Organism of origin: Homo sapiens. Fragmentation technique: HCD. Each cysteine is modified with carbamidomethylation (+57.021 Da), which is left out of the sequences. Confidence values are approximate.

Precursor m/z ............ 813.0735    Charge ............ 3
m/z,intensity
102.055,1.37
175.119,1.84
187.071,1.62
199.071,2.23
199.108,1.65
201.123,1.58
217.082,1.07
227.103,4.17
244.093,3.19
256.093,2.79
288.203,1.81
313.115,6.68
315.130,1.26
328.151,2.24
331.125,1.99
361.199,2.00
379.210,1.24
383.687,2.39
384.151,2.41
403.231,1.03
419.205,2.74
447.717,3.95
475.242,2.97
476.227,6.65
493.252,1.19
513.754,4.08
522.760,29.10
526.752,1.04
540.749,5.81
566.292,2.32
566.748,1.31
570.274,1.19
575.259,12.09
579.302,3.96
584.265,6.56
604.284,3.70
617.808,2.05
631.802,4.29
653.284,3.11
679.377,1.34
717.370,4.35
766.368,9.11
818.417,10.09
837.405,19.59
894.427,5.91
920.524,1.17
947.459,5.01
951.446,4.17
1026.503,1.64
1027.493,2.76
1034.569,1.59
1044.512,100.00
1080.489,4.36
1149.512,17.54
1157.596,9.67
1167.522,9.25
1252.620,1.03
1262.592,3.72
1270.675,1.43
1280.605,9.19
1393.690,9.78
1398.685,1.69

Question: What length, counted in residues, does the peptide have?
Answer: A total of 21 residues.

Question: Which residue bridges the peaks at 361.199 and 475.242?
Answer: With a residue mass of 114.043, asparagine (N) matches the gap of 114.043.

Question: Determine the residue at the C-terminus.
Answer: Residue: arginine (R).

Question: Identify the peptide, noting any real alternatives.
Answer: {"HLQNCLAGGESLLPETLENWR": "99%"}

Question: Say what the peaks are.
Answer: 102.055 [imm(E)], 175.119 [y_1], 187.071 [int(GE)], 199.071 [int(ES-H2O)], 199.108 [int(PE-CO)], 201.123 [int(SL)], 217.082 [int(ES)], 227.103 [int(PE)], 244.093 [int(EN)], 315.130 [int(AGGE)], 328.151 [int(PET)], 331.125 [int(GGES)], 361.199 [y_2], 379.210 [b_3], 383.687 [b_6++], 419.205 [b_7++], 447.717 [b_8++], 475.242 [y_3], 476.227 [b_9++], 493.252 [b_4], 513.754 [y_8-H2O++], 522.760 [y_8++], 540.749 [b_10++], 570.274 [int(PETLE)], 575.259 [b_11-H2O++], 579.302 [y_9++], 584.265 [b_11++], 604.284 [y_4], 631.802 [b_12-H2O++], 653.284 [b_5], 717.370 [y_5], 766.368 [b_6], 818.417 [y_6], 837.405 [b_7], 894.427 [b_8], 947.459 [y_7], 951.446 [b_9], 1026.503 [y_8-H2O], 1027.493 [y_8-NH3], 1044.512 [y_8], 1080.489 [b_10], 1149.512 [b_11-H2O], 1157.596 [y_9], 1167.522 [b_11], 1252.620 [a_12], 1262.592 [b_12-H2O], 1270.675 [y_10], 1280.605 [b_12], 1393.690 [b_13]

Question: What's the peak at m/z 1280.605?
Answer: m/z 1280.605 is assigned as b_12, that is, the first 12 residues (HLQNCLAGGESL), charge 1+.

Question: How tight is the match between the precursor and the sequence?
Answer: Referenced to the computed m/z of 813.0691, the error is +5.4 ppm.

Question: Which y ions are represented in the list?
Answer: y1, y2, y3, y4, y5, y6, y7, y8, y9 and y10.

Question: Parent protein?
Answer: Acyl-coenzyme A synthetase ACSM2B, mitochondrial (ACSM2B, Q68CK6), residues 330 to 350.